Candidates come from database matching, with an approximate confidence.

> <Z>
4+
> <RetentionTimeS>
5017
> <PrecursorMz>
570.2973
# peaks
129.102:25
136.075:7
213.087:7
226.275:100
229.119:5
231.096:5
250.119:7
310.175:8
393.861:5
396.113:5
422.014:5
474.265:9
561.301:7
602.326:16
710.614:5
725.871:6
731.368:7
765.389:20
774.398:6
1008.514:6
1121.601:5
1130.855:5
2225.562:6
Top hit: LKNYPDPTEVLDKYGADALR
Match probability: 90%
Mods: none
Chemical formula: C102H160N26O33
Monoisotopic mass: 2277.1641 Da
Matched intensity: 32%
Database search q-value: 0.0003
Protein's organism: Chlamydomonas reinhardtii
Observed mass: 2277.160 Da
Stretches of unproven order: L1-D6, T8-V10, D12-K13, G15-A16, D17-R20
Fragment matches: 136.08 is Imm-Y, 474.27 is y4, 561.30 is y10++, 602.33 is y6, 725.87 is y13++, 731.37 is b6, 765.39 is y7, 774.40 is y14++, 1008.51 is y9, 1121.60 is y10

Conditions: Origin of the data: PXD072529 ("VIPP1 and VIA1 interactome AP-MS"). The study covers Synechocystis sp. PCC 6803 and Chlamydomonas reinhardtii. Experimental condition: extract: co-immunoprecipitation eluate, in-gel trypsin digest. Proteolysis: trypsin. Fragmentation type: HCD.